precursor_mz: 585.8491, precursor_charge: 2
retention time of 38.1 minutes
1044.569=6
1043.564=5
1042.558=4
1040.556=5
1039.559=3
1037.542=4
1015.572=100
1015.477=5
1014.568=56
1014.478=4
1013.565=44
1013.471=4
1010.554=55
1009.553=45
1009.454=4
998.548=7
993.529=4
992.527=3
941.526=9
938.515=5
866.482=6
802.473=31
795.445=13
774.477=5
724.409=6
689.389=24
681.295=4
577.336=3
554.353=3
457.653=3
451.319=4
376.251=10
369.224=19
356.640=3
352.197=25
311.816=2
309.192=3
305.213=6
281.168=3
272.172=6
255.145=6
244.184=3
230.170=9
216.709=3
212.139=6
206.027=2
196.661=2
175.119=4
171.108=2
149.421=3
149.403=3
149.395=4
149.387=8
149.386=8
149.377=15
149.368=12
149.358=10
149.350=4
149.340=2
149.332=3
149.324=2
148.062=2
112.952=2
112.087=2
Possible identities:
- [TMTpro]-AAGGQLPPR (near certain)
Modified residues: a TMTpro tag on the N-terminus | Chemical formula: C45[13C]7H88N14[15N]2O14 | Mass error: -0.4 ppm | Bonds covered: 6 of 8 | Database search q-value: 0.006 | Protein's organism: Homo sapiens | Stretches of unproven order: G3-Q5
Identified fragments:
- immonium R-NH3, 112.087
- y1, 175.119
- y2-NH3, 255.145
- y2, 272.172
- tag ion, 305.213
- y3-NH3, 352.197
- y3, 369.224
- b1, 376.251
- prec-NH3^2+, 577.336
- b5, 689.389
- y7, 724.409
- a6, 774.477
- y8, 795.445
- b6, 802.473

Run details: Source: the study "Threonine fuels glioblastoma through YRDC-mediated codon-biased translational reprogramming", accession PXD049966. Species: Homo sapiens. Recorded for this sample: strain: GSC456; material: glioblastoma stem cells; health: glioblastoma; fraction: 04. Enzymatic digestion was performed using trypsin. Acquisition: HCD on Orbitrap Fusion Lumos.